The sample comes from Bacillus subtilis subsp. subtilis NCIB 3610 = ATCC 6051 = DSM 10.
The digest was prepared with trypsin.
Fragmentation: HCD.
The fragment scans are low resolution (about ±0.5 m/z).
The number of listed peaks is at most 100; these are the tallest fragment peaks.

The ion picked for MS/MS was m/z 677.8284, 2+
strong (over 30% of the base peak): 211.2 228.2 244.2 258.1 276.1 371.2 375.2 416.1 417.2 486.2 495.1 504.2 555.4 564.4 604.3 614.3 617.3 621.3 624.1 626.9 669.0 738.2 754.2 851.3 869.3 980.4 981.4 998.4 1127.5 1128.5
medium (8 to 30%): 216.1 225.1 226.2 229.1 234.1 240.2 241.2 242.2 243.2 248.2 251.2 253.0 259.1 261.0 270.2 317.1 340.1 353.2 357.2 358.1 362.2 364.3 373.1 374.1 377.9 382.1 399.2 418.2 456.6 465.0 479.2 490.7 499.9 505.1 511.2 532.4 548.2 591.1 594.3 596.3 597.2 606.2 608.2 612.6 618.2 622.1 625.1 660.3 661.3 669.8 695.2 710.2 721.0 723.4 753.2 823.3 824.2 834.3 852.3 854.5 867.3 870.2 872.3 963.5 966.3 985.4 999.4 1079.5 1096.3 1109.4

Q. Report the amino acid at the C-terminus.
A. Lysine, K.

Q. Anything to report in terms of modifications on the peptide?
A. No modification to report.

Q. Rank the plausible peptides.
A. {"LNEEDHLEVEK": "99%"}

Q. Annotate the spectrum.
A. b2 228.2 | y2 276.1 | b3-NH3 340.1 | b3 or y3-H2O 357.2 | y3 375.2 | y6++ 377.9 | b4 486.2 | y8++ 499.9 | y4 504.2 | y4 M+1 505.1 | y9++ 564.4 | y5 617.3 | y5 M+1 618.2 | y10++ 621.3 | prec-H2O++ 669.0 | b6 738.2 | y6 754.2 | b7-NH3 834.3 | b7 851.3 | b7 M+1 852.3 | y7 869.3 | y7 M+1 870.2 | b8 980.4 | b8 M+1 981.4 | y8 998.4 | y8 M+1 999.4 | y9-H2O 1109.4 | y9 1127.5 | y9 M+1 1128.5

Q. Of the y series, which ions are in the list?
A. y2, y3, y4, y5, y6, y7, y8, y9 and y10.

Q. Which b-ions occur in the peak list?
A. b2, b4, b6, b7 and b8.

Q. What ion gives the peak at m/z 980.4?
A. m/z 980.4 is labelled b8, which refers to the first 8 residues (LNEEDHLE), charge 1+.

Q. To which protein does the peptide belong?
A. High-affinity zinc uptake system ATP-binding protein ZnuC (znuC, O34946), residues 110 to 120.